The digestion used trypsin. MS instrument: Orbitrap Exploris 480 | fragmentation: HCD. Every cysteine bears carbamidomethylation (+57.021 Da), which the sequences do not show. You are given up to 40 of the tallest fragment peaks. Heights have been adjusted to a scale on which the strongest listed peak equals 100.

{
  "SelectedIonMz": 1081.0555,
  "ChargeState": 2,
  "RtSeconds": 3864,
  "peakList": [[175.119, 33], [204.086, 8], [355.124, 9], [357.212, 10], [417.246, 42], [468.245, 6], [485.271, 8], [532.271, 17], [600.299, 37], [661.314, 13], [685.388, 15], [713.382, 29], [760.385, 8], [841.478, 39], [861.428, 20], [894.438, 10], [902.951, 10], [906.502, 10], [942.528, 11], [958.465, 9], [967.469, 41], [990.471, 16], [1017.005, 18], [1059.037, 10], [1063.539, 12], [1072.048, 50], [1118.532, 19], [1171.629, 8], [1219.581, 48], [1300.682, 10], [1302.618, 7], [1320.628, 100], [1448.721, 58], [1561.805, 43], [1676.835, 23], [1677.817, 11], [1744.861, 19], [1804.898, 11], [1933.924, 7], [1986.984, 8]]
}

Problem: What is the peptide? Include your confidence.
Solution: KVEQDLKTTQETVEDLER - 0.99

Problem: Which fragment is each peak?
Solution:
1320.63 → y11
1448.72 → y12
1072.05 → parent-H2O²⁺
1219.58 → y10
1561.81 → y13
417.25 → y3
967.47 → y16²⁺
841.48 → b7
600.30 → b5
175.12 → y1
713.38 → b6
1676.84 → y14
861.43 → y7
1118.53 → y9
1744.86 → b15
1017.01 → y17²⁺
532.27 → y4
990.47 → y8
685.39 → a6
661.31 → y5
942.53 → b8
1804.90 → y15
357.21 → b3
1300.68 → b11
894.44 → y15-NH3²⁺
902.95 → y15²⁺
958.47 → y16-H2O²⁺
1171.63 → b10
1986.98 → b17
760.39 → y6
485.27 → b4
1302.62 → y11-H2O
1933.92 → y16
468.25 → b4-NH3

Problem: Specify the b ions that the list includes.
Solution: b3, b4, b5, b6, b7, b8, b10, b11, b15 and b17.

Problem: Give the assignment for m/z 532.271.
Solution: Identity of m/z 532.271: y4 - the last 4 residues (DLER), charge 1+.